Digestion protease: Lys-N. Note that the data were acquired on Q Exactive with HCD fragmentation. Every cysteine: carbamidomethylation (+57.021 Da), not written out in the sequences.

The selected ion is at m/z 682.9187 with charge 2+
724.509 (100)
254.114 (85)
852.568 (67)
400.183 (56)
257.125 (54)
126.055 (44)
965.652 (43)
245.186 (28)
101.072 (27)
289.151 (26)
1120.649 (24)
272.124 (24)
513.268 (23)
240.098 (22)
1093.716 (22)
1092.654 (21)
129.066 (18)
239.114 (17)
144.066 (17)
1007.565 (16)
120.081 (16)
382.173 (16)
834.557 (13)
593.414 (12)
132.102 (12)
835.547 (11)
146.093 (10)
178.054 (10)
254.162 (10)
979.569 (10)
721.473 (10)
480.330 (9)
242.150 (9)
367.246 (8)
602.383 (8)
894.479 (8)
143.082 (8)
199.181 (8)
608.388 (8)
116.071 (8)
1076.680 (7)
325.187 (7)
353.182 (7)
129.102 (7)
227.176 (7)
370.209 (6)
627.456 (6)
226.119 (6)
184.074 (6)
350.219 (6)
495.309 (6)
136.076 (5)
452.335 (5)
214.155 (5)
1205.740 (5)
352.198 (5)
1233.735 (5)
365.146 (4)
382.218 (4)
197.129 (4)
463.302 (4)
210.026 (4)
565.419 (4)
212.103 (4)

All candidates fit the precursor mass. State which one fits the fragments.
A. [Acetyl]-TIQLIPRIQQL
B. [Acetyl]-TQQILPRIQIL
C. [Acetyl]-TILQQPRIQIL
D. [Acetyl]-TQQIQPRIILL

Which one? D, [Acetyl]-TQQIQPRIILL.

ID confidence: 99%
Fragment annotation: 724.509 (y6); 254.114 (b2-H2O); 852.568 (y7); 400.183 (b3); 257.125 (internal QQ); 965.652 (y8); 245.186 (y2); 101.072 (immonium Q); 1120.649 (b9); 272.124 (b2); 513.268 (b4); 1093.716 (y9); 1092.654 (a9); 144.066 (b1); 1007.565 (b8); 382.173 (b3-H2O); 593.414 (internal PRIIL); 132.102 (y1); 835.547 (y7-NH3); 254.162 (internal PR); 979.569 (a8); 480.330 (internal PRII); 242.150 (internal QI); 367.246 (internal PRI); 894.479 (b7); 116.071 (a1); 1076.680 (y9-NH3); 227.176 (y2-H2O); 370.209 (internal QQI); 627.456 (y5); 226.119 (internal QP); 495.309 (internal IQPR); 214.155 (internal QI-CO); 1205.740 (a10); 1233.735 (b10); 382.218 (internal QPR)